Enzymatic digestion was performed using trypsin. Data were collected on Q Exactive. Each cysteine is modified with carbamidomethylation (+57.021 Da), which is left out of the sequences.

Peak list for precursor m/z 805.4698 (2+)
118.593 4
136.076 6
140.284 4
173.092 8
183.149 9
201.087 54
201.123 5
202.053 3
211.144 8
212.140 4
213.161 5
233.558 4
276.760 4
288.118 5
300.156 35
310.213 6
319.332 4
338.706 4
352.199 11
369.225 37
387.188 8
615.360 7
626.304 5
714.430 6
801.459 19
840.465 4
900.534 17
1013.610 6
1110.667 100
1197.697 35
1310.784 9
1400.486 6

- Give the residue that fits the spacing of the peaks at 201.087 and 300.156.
  The separation is 99.069, consistent with valine (V) at residue mass 99.068.

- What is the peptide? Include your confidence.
  1. AEVLSPIVSVFVPPR (prob. 0.99)

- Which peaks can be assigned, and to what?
  369.225 = y(3), 615.360 = y(5), 714.430 = y(6), 801.459 = y(7), 900.534 = y(8), 1013.610 = y(9), 1110.667 = y(10), 1197.697 = y(11), 1310.784 = y(12), 201.087 = b(2), 300.156 = b(3), 352.199 = y(3)-NH3, 173.092 = a(2), 183.149 = int(PI-CO), 201.123 = int(LS), 211.144 = int(PI), 213.161 = int(VL), 310.213 = int(PIV)

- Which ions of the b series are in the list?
  b2 and b3.